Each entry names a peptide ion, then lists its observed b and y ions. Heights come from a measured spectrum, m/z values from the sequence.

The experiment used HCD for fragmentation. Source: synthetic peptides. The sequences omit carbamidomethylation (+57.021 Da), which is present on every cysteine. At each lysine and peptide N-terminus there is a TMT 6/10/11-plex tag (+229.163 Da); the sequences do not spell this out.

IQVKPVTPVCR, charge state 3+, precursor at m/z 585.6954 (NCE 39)
175.1190/71.0 = y1
335.1496/7.0 = y2
343.2543/43.0 = b1
434.2180/2.0 = y3
464.3232/100.0 = b4++
471.3128/39.0 = b2
512.8496/5.0 = b5++
531.2708/23.0 = y4
562.3838/33.0 = b6++
570.3813/20.0 = b3
593.3524/18.0 = y8++
612.9077/48.0 = b7++
632.3185/10.0 = y5
642.8866/11.0 = y9++
661.4340/3.0 = b8++
706.9159/27.0 = y10++
710.9683/11.0 = b9++
790.9836/8.0 = b10++
828.4396/46.0 = y7
927.6392/1.0 = b4
1185.6975/2.0 = y8

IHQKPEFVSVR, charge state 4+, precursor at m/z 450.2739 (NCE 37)
175.1190/31.0 = y1
240.6602/23.0 = b2++
274.1874/5.0 = y2
304.6895/36.0 = b3++
322.5481/27.0 = b4+++
343.2543/76.0 = b1
354.8990/2.0 = b5+++
361.2194/39.0 = y3
397.9132/10.0 = b6+++
417.2294/10.0 = y7++
446.9360/2.0 = b7+++
460.2878/34.0 = y4
480.3132/100.0 = b2
483.3185/76.0 = b4++
595.8584/23.0 = y8++
596.3661/27.0 = b6++
607.3562/67.0 = y5
608.3718/33.0 = b3
659.8876/7.0 = y9++
669.9003/3.0 = b7++
736.3988/41.0 = y6
833.4516/63.0 = y7

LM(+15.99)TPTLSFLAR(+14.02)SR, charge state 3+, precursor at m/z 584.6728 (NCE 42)
175.1190/32.0 = y1
216.6375/2.0 = y3++
252.1561/2.0 = y4++
262.1510/15.0 = y2
308.6981/6.0 = y5++
343.2543/39.0 = b1
382.2323/9.0 = y6++
425.7483/9.0 = y7++
432.2677/3.0 = y3
482.2903/12.0 = y8++
490.2897/13.0 = b2
503.3049/9.0 = y4
532.8142/3.0 = y9++
581.3406/100.0 = y10++
591.3373/25.0 = b3
616.3889/9.0 = y5
631.8644/13.0 = y11++
688.3901/6.0 = b4
745.9338/2.0 = b11++
763.4573/7.0 = y6
789.4378/11.0 = b5
850.4894/12.0 = y7
902.5219/2.0 = b6
963.5734/4.0 = y8
989.5539/2.0 = b7
1064.6211/3.0 = y9
1161.6738/5.0 = y10

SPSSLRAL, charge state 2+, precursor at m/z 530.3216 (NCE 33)
132.1019/9.0 = y1
203.1390/22.0 = y2
317.2022/78.0 = b1
359.2401/4.0 = y3
372.2242/3.0 = y7++
414.2550/2.0 = b2
429.2558/100.0 = b6++
464.7743/25.0 = b7++
472.3242/3.0 = y4
501.2870/14.0 = b3
559.3562/2.0 = y5
588.3190/27.0 = b4
646.3882/3.0 = y6
701.4031/13.0 = b5
743.4410/43.0 = y7

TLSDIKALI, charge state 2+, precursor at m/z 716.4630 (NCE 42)
331.2179/42.0 = b1
444.3019/22.0 = b2
531.3340/12.0 = b3
558.8551/36.0 = b6++
594.3737/26.0 = b7++
646.3609/100.0 = b4
650.9156/12.0 = b8++
673.4810/20.0 = y4
759.4450/20.0 = b5
786.5651/18.0 = y5
901.5920/4.0 = y6
988.6240/9.0 = y7
1101.7081/6.0 = y8
1116.7029/2.0 = b6

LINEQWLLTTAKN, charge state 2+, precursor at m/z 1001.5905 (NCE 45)
343.2543/100.0 = b1
456.3383/30.0 = b2
490.3187/8.0 = y2
561.3558/6.0 = y3
570.3813/23.0 = b3
662.4034/4.0 = y4
699.4238/21.0 = b4
763.4511/4.0 = y5
827.4824/23.0 = b5
876.5352/2.0 = y6
1013.5618/6.0 = b6
1126.6458/3.0 = b7

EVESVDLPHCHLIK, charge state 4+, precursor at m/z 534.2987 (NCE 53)
359.2128/100.0 = b1
370.2550/2.0 = y4++
376.2757/69.0 = y1
450.2704/3.0 = y5++
458.2812/58.0 = b2
489.3598/52.0 = y2
518.7998/2.0 = y6++
587.3238/62.0 = b3
602.4438/30.0 = y3
674.3558/30.0 = b4
739.5027/11.0 = y4
773.4243/2.0 = b5
888.4512/21.0 = b6
899.5334/5.0 = y5
1001.5353/1.0 = b7
1036.5923/1.0 = y6

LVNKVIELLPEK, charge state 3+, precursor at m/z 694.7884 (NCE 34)
301.6892/11.0 = y3++
343.2543/8.0 = b1
358.2312/2.0 = y4++
376.2757/14.0 = y1
442.3227/4.0 = b2
457.3154/10.0 = b4++
505.3183/4.0 = y2
506.8496/29.0 = b5++
556.3656/2.0 = b3
563.3916/29.0 = b6++
602.3711/100.0 = y3
627.9129/56.0 = b7++
684.4550/95.0 = b8++
715.4551/16.0 = y4
740.9970/88.0 = b9++
763.9998/2.0 = y9++
821.0212/4.0 = y10++
828.5392/7.0 = y5
854.0447/2.0 = b11++
870.5554/5.0 = y11++
957.5818/6.0 = y6
1070.6659/4.0 = y7
1480.9867/1.0 = b9

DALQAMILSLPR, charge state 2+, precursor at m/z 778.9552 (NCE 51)
175.1190/35.0 = y1
272.1717/31.0 = y2
345.1971/100.0 = b1
385.2558/4.0 = y3
416.2343/73.0 = b2
472.2878/6.0 = y4
529.3184/65.0 = b3
585.3719/4.0 = y5
657.3769/89.0 = b4
698.4559/2.0 = y6
728.4140/80.0 = b5
829.4964/2.0 = y7
859.4545/24.0 = b6
900.5335/2.0 = y8
972.5386/2.0 = b7
1212.7133/2.0 = y11